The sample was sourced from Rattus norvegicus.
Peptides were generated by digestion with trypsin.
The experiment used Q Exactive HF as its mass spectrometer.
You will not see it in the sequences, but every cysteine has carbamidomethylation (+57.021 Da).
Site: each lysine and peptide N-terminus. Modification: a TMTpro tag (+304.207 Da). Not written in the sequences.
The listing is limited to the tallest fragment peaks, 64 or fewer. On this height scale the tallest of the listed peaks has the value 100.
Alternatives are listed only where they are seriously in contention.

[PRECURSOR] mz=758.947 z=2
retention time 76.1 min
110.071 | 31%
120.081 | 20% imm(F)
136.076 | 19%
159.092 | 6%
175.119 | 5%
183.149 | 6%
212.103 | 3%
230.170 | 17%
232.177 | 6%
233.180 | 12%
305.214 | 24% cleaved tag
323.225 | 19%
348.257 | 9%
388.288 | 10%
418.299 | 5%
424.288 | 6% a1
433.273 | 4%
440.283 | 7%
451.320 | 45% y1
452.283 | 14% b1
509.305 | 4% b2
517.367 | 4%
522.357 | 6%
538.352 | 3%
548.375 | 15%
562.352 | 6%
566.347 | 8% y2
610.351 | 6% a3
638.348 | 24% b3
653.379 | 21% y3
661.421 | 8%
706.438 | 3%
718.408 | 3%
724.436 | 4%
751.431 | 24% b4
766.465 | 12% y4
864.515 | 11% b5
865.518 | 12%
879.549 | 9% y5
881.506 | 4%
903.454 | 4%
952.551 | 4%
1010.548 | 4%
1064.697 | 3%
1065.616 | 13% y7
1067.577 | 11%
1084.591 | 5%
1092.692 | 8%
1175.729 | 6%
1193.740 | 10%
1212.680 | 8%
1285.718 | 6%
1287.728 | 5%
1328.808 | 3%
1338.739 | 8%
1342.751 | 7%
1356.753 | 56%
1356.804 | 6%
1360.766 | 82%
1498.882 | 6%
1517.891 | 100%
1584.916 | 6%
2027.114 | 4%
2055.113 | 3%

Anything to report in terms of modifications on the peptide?
No reportable modification.

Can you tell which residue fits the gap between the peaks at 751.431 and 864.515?
For a gap of 113.084, the match is leucine or isoleucine (L/I), with residue mass 113.084.

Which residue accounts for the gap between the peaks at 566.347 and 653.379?
The gap comes to 87.032. The residue that fits is serine (S), residue mass 87.032.

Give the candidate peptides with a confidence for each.
FGELLSDK [high]

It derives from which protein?
Janus kinase and microtubule interacting protein 2 (Jakmip2, A0A0G2JT21), residues 735 to 742.

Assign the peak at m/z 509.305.
The signal at m/z 509.305 corresponds to b2, namely the first 2 residues (FG), charge 1+.

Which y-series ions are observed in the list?
y1, y2, y3, y4, y5 and y7.

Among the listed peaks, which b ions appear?
b1, b2, b3, b4 and b5.